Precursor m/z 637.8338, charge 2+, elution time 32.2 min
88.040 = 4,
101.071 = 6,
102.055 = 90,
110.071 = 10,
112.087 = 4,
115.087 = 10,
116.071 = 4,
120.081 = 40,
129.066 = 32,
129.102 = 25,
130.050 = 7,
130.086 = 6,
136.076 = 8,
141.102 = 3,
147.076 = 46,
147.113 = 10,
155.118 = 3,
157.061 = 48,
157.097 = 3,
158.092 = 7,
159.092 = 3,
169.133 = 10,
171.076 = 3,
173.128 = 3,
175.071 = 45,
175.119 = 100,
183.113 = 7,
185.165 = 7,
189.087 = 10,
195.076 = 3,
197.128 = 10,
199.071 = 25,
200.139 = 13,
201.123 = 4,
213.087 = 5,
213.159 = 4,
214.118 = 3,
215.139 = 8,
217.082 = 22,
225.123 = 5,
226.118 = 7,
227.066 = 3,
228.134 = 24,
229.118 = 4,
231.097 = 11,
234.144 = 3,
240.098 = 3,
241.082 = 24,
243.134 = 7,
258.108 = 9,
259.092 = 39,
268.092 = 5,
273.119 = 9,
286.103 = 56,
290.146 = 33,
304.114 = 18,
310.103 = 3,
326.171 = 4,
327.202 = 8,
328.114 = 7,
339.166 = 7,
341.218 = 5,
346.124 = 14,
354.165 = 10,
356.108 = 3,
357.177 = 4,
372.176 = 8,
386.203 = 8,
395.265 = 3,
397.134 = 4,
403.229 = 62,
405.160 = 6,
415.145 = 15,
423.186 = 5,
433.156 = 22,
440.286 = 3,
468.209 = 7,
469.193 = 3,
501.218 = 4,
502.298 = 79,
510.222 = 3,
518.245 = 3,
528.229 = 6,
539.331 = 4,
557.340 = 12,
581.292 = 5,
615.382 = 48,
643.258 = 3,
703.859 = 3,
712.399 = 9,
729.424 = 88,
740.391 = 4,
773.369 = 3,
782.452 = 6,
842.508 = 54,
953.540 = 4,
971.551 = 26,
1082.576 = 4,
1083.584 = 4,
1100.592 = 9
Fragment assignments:
y1	175.119
y2	290.146
y3	403.229
y4	502.298
y5	615.382
y6	729.424
y7	842.508
y8	971.551
y9	1100.592
b2	175.071
b3	304.114
b4	433.156
b7	773.369
y1-NH3	158.092
y2-NH3	273.119
y3-NH3	386.203
y6-NH3	712.399
y8-H2O	953.540
y9-H2O	1082.576
b2-H2O	157.061
b3-H2O	286.103
b4-H2O	415.145
b5-H2O	528.229
b6-NH3	643.258
a2	147.076
a4	405.160
int(LV-CO)	185.165
int(SE-CO)	189.087
int(SE-H2O)	199.071
int(LN-CO)	200.139
int(ID-CO)	201.123
int(LV)	213.159
int(EL-CO)	215.139
int(SE)	217.082
int(EL-H2O)	225.123
int(LN)	228.134
int(ID)	229.118
int(EE-CO)	231.097
int(EE-H2O)	241.082
int(EL)	243.134
int(EE)	259.092
int(NLV)	327.202
int(SEE-H2O)	328.114
int(ELN-H2O)	339.166
int(LNL)	341.218
int(SEE)	346.124
int(EEL-H2O)	354.165
int(ELN)	357.177
int(EEL)	372.176
int(LNLV)	440.286
immonium D	88.040
immonium E	102.055
immonium R-NH3	112.087
y9-H2O isotope	1083.584
Proposed sequence: SSEELNLVIDR (secure, 99%)
PTMs: none
Formula: C53H91N15O21
Theoretical neutral mass: 1273.6514 Da
Error: +1.3 ppm
Matched intensity: 79%
Source protein: Periplasmic protein involved in polysaccharide export (VSAL_I0277, B6EPI2)
Organism: Aliivibrio salmonicida
Precursor neutral mass: 1273.653 Da
Order not fixed by the main ion series: none

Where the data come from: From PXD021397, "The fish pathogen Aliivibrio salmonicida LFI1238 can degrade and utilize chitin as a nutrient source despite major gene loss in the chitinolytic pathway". The sample analysed here came from Aliivibrio salmonicida LFI1238. The study tests whether the fish pathogen Aliivibrio salmonicida LFI1238 can degrade and use chitin despite gene decay in its chitinolytic pathway. Proteomics was done on cultures grown on beta-chitin as the sole carbon source, split into supernatant, cell pellet and substrate-bound fractions, to detect the chitinase and lytic polysaccharide monooxygenases. Proteolysis: trypsin. Precursors were fragmented using HCD; instrument: Q Exactive.